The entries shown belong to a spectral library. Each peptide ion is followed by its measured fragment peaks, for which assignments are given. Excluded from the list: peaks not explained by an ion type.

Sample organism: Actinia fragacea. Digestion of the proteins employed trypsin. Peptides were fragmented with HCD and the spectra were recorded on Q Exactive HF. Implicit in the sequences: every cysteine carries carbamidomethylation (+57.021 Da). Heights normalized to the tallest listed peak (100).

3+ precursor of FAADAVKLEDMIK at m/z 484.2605
102.056: 3 immonium E
104.053: 4 immonium M
115.087: 3 int. AA-CO
120.081: 100 immonium F
129.103: 22 y1-H2O
130.087: 9 y1-NH3
143.082: 3 int. AA
143.118: 5 int. AV-CO
147.113: 15 y1
171.113: 2 int. AV
187.072: 4 int. AD
191.118: 21 a2
215.140: 8 int. LE-CO
219.113: 10 b2
243.134: 2 int. LE
258.109: 15 int. AAD
260.197: 5 y2
329.146: 6 int. AADA
357.178: 2 int. ADAV
358.161: 2 int. LED
391.238: 3 y3
438.748: 3 y7(2+)
488.284: 2 y8(2+)
489.202: 3 int. LEDM
506.267: 2 y4
523.802: 3 y9(2+)
581.314: 3 y10(2+)
616.831: 4 y11(2+)
635.307: 3 y5
652.349: 4 y12(2+)
652.848: 4 y12(2+) isotope
730.384: 3 y6-H2O
748.392: 9 y6
876.487: 10 y7
975.552: 4 y8
Reliability: 99%

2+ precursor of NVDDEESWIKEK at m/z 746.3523
102.055: 5 immonium E
129.103: 30 y1-H2O
130.087: 8 y1-NH3
147.113: 14 y1
159.092: 5 immonium W
186.124: 100 a2
214.119: 27 b2
242.186: 4 int. IK
258.145: 8 y2-H2O
276.155: 10 y2
312.119: 3 b3-NH3
329.146: 7 b3
404.251: 20 y3
489.147: 3 int. DDEE
517.337: 13 y4
639.797: 11 y10(2+)
689.328: 8 y11(2+)
703.412: 10 y5
737.838: 5 parent-NH3(2+)
790.445: 16 y6
919.496: 9 y7
1048.526: 9 y8
1163.560: 12 y9
1260.571: 5 y10-H2O
1278.587: 49 y10
Reliability: 99%